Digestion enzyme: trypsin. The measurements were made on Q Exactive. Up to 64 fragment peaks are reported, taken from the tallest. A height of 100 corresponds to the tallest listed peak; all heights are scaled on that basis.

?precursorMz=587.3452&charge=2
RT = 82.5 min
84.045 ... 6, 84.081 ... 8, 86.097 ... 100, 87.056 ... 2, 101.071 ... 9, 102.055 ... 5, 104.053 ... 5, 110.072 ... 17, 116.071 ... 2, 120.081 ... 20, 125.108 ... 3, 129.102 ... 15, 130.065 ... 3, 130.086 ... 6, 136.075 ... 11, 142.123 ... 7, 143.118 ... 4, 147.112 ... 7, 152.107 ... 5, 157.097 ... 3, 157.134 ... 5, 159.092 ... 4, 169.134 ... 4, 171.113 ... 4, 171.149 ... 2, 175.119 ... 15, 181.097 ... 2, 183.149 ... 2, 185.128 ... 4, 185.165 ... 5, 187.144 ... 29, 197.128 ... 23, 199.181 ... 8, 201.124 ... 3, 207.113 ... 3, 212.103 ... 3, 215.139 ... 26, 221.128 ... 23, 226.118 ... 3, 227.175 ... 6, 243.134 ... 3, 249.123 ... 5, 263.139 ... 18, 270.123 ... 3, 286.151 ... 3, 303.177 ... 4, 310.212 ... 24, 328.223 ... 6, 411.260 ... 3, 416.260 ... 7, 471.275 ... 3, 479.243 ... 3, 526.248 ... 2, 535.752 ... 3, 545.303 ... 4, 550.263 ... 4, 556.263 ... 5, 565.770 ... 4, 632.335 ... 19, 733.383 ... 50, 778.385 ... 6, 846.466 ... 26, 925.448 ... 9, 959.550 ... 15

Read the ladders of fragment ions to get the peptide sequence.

The neutral mass calculated from the precursor m/z 587.3452 and charge 2+ is 1172.676 Da.

Series: y; read from: C-terminus; start: water plus a proton (19.018):
y1 175.119: +156.101 = R
y2 303.177: +128.058 = Q
y3 416.260: +113.083 = L/I
y4 545.303: +129.043 = E
y5 632.335: +87.032 = S
y6 733.383: +101.048 = T
y7 846.466: +113.083 = L/I
y8 959.550: +113.084 = L/I
Last y -> MH+ (whole peptide): 214.13 = a gap that may be L/I + T (this step gives no order)

Stepping through the b ions from the N-terminus, beginning from a proton (1.007):
b2 215.139: +214.132 = a gap that may be L/I + T (this step gives no order)
b3 328.223: +113.084 = L/I

What the steps support is (214.132 Da)LLTSELQR; they leave the rest open. L is written for L/I.

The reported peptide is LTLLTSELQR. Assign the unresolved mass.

LT accounts for the 214.132 gap (calc. 214.132).
Total: 1172.676 Da calculated, 1172.676 Da from the precursor.

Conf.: 99%
Fragment annotation:
* 84.045 = E-H2O immonium
* 86.097 = L/I immonium
* 101.071 = Q immonium
* 102.055 = E immonium
* 175.119 = y1
* 187.144 = a2
* 197.128 = b2-H2O
* 199.181 = LL-CO internal
* 215.139 = b2
* 227.175 = LL internal
* 243.134 = EL internal
* 286.151 = y2-NH3
* 303.177 = y2
* 310.212 = b3-H2O
* 328.223 = b3
* 416.260 = y3
* 471.275 = y8-H2O++
* 545.303 = y4
* 632.335 = y5
* 733.383 = y6
* 846.466 = y7
* 959.550 = y8